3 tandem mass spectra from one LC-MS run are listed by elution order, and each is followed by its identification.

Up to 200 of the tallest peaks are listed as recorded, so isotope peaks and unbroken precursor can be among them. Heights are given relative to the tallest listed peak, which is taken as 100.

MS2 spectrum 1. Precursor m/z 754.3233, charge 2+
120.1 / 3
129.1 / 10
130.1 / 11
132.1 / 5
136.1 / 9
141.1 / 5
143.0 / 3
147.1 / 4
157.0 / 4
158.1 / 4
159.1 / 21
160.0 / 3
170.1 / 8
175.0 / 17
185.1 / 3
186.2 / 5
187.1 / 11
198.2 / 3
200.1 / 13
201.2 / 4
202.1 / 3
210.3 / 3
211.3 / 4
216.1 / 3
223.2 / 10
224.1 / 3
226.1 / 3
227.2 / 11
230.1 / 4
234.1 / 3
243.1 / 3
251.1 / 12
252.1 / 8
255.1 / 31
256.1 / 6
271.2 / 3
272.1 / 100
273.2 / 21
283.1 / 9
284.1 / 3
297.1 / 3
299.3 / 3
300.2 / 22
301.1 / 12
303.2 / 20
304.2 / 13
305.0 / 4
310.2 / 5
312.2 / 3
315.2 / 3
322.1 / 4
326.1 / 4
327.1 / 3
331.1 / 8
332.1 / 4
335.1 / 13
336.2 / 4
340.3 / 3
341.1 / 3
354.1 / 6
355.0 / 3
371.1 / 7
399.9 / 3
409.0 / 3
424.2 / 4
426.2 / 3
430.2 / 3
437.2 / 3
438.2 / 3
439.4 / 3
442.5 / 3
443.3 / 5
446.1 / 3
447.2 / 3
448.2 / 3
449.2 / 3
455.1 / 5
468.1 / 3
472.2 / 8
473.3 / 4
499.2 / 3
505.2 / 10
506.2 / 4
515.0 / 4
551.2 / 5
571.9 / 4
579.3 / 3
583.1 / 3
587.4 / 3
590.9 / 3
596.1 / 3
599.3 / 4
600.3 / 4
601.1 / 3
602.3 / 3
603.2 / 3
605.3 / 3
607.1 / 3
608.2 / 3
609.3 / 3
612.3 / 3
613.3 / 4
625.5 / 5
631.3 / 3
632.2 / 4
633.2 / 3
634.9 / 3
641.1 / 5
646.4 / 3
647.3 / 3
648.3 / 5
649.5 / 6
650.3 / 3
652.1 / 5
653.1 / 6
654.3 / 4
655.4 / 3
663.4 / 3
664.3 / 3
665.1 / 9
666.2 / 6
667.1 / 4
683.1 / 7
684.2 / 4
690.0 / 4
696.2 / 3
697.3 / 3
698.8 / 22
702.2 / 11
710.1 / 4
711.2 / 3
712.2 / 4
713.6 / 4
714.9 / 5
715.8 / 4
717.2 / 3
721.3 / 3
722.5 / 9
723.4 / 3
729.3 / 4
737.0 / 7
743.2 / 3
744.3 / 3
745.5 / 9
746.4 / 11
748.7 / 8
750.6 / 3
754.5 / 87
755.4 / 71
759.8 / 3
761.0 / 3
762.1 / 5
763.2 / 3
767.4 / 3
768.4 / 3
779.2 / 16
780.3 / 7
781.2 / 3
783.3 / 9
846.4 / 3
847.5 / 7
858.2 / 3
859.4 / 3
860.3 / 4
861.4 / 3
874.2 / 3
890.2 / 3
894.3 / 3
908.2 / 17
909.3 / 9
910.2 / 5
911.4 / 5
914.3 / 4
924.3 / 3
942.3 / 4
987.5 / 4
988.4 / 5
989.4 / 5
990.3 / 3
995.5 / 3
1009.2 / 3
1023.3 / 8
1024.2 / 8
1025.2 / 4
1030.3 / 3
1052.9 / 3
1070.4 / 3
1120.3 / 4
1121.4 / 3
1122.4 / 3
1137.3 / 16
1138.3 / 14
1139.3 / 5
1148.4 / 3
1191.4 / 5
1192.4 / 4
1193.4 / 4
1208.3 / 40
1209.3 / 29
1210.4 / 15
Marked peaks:
y1 175.0
y2 335.1
y3 448.2
y4 505.2
y5 665.1
y6 779.2
y7 908.2
y8 1023.3
y9 1137.3
y10 1208.3
b2 300.2
b3 371.1
b6 729.3
y7-H2O 890.2
b4-NH3 468.1
b5-NH3 583.1
a2 272.1
p-H2O²⁺ 745.5
y4 iso1 506.2
y6 iso1 780.3
y7 iso1 909.3
y9 iso1 1138.3
y10 iso1 1209.3
Putative peptide: WIANDENC[Carbamidomethyl]GIC[Carbamidomethyl]R (very high)
Elemental formula: C61H94N20O21S2; Mass error: -1.5 ppm; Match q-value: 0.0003; Protein match: Anaphase-promoting complex subunit 11 (lmgA, Q7KA43); Residues the ladder does not order: W1-I2

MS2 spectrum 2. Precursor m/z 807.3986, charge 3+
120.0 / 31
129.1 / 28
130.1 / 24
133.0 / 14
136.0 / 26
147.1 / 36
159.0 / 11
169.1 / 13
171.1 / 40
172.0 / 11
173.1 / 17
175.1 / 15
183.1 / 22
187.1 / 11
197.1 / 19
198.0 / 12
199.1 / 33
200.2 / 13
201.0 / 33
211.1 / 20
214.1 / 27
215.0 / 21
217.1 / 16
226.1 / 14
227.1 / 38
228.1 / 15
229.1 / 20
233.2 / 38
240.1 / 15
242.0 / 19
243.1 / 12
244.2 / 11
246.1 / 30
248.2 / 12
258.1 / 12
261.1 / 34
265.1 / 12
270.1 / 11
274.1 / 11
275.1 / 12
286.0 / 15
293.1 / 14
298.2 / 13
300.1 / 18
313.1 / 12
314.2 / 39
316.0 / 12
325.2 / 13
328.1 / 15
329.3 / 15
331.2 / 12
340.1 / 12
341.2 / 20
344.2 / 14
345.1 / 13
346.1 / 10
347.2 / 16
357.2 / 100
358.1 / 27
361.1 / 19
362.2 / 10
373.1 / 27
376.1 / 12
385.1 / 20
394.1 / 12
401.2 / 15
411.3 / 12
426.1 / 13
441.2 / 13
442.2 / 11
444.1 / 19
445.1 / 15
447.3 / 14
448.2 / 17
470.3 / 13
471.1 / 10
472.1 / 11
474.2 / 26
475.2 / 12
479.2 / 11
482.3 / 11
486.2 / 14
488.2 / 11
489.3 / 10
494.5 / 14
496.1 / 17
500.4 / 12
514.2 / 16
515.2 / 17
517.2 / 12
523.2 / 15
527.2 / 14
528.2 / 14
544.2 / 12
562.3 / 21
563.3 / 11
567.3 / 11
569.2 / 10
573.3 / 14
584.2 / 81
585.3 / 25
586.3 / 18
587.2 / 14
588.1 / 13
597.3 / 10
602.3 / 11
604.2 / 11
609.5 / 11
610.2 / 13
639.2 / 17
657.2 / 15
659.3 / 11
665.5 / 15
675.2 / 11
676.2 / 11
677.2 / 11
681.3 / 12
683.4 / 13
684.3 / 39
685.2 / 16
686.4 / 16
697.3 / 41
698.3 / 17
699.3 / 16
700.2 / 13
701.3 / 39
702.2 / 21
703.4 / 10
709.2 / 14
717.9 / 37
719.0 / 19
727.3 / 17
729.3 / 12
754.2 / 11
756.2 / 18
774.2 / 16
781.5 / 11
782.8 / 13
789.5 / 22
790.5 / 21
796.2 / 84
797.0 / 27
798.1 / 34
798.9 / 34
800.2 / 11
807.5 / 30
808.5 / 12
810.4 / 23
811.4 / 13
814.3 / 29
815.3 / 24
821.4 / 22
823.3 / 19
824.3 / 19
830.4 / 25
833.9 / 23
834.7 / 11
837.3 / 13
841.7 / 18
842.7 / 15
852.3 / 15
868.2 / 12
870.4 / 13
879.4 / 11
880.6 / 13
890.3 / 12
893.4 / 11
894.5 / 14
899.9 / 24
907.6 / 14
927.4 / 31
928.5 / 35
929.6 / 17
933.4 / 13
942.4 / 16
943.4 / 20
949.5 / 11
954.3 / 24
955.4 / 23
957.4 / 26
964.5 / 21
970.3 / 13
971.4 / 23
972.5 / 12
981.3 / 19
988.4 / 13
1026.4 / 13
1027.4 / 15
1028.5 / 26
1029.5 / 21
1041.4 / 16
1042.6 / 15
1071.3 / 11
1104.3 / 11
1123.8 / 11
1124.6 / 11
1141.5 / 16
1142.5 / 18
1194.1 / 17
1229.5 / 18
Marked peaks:
y1 147.1
y3 357.2
y4 470.3
y5 527.2
y6 584.2
y7 697.3
y8 810.4
y9 957.4
y10 1028.5
b3 258.1
b4 373.1
b5 444.1
b6 604.2
b7 675.2
b8 774.2
y3 iso1 358.1
y6 iso1 585.3
y7 iso1 698.3
y8 iso1 811.4
y10 iso1 1029.5
Putative peptide: GSIDAC[Carbamidomethyl]AVNC[Carbamidomethyl]AC[Carbamidomethyl]LAM[Oxidation]LIGGLPLK (very high)
Elemental formula: C101H174N28O32S4; Mass error: +0.3 ppm; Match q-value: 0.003; Protein match: GM01970p (Rrp46, Q95TW1); Residues the ladder does not order: G1-I3, N9-L13, P21-L22

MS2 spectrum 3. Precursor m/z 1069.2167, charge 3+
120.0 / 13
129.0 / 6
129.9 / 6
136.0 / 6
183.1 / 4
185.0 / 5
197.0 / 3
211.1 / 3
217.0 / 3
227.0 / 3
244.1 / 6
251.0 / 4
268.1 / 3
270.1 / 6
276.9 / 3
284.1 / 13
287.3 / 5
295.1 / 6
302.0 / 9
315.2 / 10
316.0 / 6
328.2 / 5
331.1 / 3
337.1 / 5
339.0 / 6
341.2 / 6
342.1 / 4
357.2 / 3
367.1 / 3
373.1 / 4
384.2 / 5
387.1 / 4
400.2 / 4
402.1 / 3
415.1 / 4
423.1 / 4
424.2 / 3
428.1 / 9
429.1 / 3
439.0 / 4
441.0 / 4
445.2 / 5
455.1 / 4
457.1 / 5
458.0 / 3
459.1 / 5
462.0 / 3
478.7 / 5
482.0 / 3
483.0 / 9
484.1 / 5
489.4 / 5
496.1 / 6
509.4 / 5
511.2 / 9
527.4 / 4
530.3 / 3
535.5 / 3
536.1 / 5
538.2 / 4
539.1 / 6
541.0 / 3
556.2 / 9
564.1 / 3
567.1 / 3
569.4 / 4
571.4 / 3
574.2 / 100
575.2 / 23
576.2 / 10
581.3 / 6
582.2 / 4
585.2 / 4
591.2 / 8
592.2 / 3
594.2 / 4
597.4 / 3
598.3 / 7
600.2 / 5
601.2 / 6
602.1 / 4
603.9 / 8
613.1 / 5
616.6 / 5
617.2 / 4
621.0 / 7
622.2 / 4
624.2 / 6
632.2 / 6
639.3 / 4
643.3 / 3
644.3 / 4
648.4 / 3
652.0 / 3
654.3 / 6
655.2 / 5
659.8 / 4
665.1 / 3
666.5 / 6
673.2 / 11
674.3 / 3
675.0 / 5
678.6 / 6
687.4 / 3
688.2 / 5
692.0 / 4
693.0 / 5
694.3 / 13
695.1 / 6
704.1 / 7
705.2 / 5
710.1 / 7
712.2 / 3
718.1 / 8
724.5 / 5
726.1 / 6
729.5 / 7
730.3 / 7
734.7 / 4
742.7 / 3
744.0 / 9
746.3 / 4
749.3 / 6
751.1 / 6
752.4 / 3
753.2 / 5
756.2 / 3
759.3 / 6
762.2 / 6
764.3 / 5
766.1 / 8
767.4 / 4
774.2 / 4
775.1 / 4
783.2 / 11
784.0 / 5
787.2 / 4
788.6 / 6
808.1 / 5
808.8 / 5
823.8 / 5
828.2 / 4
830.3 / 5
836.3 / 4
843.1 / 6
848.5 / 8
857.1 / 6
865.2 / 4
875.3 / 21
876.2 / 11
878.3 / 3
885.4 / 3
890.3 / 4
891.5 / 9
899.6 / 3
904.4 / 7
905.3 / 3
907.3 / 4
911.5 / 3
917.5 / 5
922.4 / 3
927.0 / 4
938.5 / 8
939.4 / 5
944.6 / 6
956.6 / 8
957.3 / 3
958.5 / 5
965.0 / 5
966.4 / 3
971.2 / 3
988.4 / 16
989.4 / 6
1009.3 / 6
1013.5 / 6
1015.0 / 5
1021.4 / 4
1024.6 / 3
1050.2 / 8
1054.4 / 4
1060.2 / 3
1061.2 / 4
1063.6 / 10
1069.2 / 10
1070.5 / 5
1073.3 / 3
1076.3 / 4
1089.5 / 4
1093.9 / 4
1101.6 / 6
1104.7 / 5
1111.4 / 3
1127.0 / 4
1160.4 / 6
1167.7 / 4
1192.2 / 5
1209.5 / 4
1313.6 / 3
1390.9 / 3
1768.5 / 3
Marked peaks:
y5 574.2
y6 673.2
y8 875.3
y9 988.4
y10 1089.5
b3 302.0
b4 415.1
b10 956.6
y5-H2O 556.2
b3-H2O 284.1
b8-NH3 783.2
immonium F 120.0
immonium Y 136.0
y5 iso1 575.2
y6 iso1 674.3
b8-NH3 iso1 784.0
y8 iso1 876.2
y9 iso1 989.4
Putative peptide: STLLSNLAGVYSEVAAYEFTTLTTVPGC[Carbamidomethyl]IK (high)
Elemental formula: C144H229N33O47S; Mass error: +0.6 ppm; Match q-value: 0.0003; Protein match: Guanylate binding protein 128up (128up, P32234); Residues the ladder does not order: S1-L3, S5-V10, Y11-T20, P26-K30

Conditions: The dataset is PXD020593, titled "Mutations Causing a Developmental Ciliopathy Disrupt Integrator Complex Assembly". Species in the dataset: Drosophila melanogaster and Homo sapiens. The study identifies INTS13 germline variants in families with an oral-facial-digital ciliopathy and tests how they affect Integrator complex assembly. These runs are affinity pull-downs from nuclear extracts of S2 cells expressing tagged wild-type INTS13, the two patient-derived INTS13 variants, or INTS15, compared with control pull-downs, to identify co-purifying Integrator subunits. The sample: strain: S2. Peptides were produced with trypsin as the protease. Instrument: Orbitrap Fusion. MS2 resolution: low (0.5 m/z tolerance).